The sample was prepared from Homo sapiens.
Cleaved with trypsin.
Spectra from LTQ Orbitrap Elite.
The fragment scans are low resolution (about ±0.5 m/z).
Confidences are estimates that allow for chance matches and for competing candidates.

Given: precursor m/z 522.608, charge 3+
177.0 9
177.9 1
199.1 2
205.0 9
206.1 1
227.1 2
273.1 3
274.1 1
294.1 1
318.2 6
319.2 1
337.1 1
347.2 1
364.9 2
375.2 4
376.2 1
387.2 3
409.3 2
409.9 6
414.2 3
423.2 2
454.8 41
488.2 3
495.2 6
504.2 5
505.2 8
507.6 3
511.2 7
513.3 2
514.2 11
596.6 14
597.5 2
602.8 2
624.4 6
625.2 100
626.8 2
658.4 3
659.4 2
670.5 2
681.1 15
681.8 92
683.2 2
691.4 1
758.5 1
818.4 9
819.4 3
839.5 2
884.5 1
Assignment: GFLGC[Carbamidomethyl]FPDIIGTHK[Label:2H(4)] (prob. 70%)
Fragment ions: 596.6 y10++ | 625.2 y11++ | 681.8 y12++ | 454.8 y12+++ | 205.0 b2+ | 318.2 b3+ | 375.2 b4+ | 504.2 b9++ | 495.2 b9-H2O++ | 177.0 a2+ | 376.2 b4+ iso1